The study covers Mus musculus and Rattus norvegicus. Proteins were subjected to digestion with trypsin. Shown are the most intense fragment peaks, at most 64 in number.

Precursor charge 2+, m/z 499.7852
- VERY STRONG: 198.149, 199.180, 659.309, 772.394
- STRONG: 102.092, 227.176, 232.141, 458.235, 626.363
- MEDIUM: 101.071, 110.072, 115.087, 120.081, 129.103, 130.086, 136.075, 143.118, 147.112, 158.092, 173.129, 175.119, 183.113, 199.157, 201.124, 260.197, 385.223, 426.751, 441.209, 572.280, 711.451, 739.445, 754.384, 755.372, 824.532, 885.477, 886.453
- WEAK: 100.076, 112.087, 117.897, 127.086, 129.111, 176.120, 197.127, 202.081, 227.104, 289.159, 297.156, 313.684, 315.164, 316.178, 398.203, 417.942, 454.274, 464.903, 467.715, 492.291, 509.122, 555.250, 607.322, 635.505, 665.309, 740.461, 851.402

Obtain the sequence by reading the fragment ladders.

For precursor m/z 499.7852 and charge 2+: neutral mass 997.556 Da.

y series, C-terminal residue first, counted from water plus a proton (19.018):
y1 175.119: +156.101 = R
y2 232.141: +57.022 = G
y4 458.235: +226.094 = a gap, perhaps E + P
y5 572.280: +114.045 = N
y6 659.309: +87.029 = S
y7 772.394: +113.085 = L/I
y8 885.477: +113.083 = L/I
Gap from the last y ion to MH+: 113.09 = L/I

These singly charged ions give only part of the sequence: LLLSN{226.094}GR. Read L as L or I.

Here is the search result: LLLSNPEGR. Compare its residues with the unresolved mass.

226.094: PE, 226.095 by calculation
The whole peptide comes to 997.556 Da, against 997.556 measured.

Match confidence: firm
Ion assignments: 112.087 -> immonium R-17; 158.092 -> y1-17; 173.129 -> internal-LS-28; 175.119 -> y1; 176.120 -> y1 iso1; 183.113 -> internal-LS-18; 199.180 -> a2; 201.124 -> internal-LS; 202.081 -> internal-SN; 227.104 -> internal-PE; 227.176 -> b2; 232.141 -> y2; 297.156 -> internal-LSN-18; 315.164 -> internal-LSN; 441.209 -> y4-17; 458.235 -> y4; 555.250 -> y5-17; 572.280 -> y5; 659.309 -> y6; 754.384 -> y7-18; 755.372 -> y7-17; 772.394 -> y7; 885.477 -> y8